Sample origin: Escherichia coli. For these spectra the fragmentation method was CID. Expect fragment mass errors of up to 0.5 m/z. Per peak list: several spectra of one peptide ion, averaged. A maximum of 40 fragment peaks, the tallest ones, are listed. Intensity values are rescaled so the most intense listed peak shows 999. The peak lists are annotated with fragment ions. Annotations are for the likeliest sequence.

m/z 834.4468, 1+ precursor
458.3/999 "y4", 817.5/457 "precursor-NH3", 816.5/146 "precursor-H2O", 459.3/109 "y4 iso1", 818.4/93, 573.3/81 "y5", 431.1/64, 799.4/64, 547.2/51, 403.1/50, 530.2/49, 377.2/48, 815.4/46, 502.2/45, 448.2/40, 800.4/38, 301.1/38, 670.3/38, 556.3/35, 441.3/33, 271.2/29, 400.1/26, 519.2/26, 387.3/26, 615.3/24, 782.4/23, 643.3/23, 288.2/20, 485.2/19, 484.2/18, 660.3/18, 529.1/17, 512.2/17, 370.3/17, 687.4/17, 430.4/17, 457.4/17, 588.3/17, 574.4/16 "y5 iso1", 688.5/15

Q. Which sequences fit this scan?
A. FNDAVIR (high, 99%)

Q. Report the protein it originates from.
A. Small ribosomal subunit protein bS6 (rpsF, P02358), residues 80 to 86.

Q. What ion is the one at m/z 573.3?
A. What appears at m/z 573.3 is y5, namely the last 5 residues (DAVIR), charge 1+.

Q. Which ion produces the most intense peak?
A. The ion y4 gives the peak at m/z 458.3; it corresponds to the last 4 residues (AVIR), charge 1+.

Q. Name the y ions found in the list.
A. y4 and y5.